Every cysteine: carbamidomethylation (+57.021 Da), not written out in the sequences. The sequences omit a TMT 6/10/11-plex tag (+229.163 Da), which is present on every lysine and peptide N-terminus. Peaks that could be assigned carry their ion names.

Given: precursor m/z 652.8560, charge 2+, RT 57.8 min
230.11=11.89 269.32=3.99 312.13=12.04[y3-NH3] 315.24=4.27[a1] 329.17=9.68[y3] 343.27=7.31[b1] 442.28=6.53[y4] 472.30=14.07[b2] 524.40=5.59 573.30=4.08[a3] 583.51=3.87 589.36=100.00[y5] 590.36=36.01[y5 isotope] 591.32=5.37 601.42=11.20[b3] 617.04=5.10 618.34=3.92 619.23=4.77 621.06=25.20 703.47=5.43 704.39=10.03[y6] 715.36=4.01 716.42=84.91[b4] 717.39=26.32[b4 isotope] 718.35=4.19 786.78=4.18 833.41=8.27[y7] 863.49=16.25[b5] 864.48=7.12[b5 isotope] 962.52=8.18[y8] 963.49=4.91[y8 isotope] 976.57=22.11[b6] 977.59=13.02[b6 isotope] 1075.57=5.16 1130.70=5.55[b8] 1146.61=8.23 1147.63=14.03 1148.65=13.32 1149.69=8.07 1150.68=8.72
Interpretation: LEEDFLPGR - secure, 99%
Modified residues: only the fixed ones | Calculated mass: 1303.6975 Da | Share of listed intensity explained: 74% | Bond coverage: 7 of 8 | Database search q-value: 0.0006 | Taxon: Pelagomonas calceolata | Observed mass: 1303.697 Da

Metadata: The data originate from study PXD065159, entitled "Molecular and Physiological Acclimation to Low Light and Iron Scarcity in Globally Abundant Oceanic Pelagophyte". organism=Pelagomonas calceolata. Experimental condition: strain: CCMP1756; material: cells; medium: Aquil synthetic seawater; mixed conditions: iron replete, deplete and resupply at high and low light, day and night, plus pooled reference; fraction: 4. The peptides result from digestion with trypsin. The fragmentation method was CID, and the measurements were made on LTQ Orbitrap Velos. MS2 resolution: low (0.5 m/z tolerance).